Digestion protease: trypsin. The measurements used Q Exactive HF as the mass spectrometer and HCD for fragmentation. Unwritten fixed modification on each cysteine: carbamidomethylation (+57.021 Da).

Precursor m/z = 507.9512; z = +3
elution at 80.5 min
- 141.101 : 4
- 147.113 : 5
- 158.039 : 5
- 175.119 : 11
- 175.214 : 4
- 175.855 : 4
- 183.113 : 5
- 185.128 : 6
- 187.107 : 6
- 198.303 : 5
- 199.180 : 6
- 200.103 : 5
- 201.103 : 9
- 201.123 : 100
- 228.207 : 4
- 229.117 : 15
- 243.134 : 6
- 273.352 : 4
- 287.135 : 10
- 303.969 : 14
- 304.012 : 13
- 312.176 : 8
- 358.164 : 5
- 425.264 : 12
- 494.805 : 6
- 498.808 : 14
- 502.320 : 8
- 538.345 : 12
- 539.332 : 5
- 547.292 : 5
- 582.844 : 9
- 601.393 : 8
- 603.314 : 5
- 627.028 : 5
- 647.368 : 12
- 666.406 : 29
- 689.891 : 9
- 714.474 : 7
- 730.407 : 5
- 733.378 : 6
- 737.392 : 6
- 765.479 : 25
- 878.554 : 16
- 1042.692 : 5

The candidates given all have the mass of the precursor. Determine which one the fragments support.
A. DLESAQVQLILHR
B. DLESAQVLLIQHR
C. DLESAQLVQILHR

Which one? C, DLESAQLVQILHR.

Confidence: firm
Identified fragments: 175.119: y1, 312.176: y2, 425.264: y3, 538.345: y4, 666.406: y5, 765.479: y6, 878.554: y7, 539.332: y9^2+, 582.844: y10^2+, 647.368: y11^2+, 229.117: b2, 358.164: b3, 201.123: a2, 200.103: AQ internal, 243.134: LE internal, 287.135: SAQ internal